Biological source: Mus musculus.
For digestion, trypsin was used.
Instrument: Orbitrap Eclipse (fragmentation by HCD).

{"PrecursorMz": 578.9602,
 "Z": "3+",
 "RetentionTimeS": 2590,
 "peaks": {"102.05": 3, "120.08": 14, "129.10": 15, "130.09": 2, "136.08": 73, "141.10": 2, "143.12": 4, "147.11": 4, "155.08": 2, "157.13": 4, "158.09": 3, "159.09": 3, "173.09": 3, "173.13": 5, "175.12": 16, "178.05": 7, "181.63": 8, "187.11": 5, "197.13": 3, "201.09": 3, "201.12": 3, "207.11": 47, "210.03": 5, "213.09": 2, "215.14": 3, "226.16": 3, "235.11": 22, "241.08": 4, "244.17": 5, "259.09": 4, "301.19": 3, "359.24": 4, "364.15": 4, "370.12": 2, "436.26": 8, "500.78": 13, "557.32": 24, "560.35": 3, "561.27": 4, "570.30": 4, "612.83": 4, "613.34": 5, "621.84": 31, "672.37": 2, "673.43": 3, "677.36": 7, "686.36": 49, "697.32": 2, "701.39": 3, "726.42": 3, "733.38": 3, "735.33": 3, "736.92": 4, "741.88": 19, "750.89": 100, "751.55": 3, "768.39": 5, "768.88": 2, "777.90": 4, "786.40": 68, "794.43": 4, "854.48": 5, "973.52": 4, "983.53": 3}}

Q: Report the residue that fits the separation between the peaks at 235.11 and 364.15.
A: It works out to 129.04, which fits glutamate (E) (residue mass 129.04).

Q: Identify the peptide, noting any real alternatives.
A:
1. YAEEELEQVREALR, very strong

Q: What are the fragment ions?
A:
ion	m/z
y1	175.12
y3	359.24
y7 2+	436.26
y8 2+	500.78
y9 2+	557.32
y10 2+	621.84
y11 2+	686.36
y12 2+	750.89
y13 2+	786.40
b2	235.11
b3	364.15
b6	735.33
y1-NH3	158.09
y6-NH3	726.42
y7-NH3	854.48
y8-NH3	983.53
y10-H2O 2+	612.83
y11-H2O 2+	677.36
y12-H2O 2+	741.88
y13-NH3 2+	777.90
a2	207.11
int(AE-CO)	173.09
int(AE)	201.09
imm. E	102.05
imm. Y	136.08
y10-H2O 2+ M+1	613.34

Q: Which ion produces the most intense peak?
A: What appears at m/z 750.89 is y12 2+, namely the last 12 residues (EEELEQVREALR), charge 2+.

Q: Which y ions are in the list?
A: y1, y3, y7, y8, y9, y10, y11, y12 and y13.

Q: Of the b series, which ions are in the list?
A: b2, b3 and b6.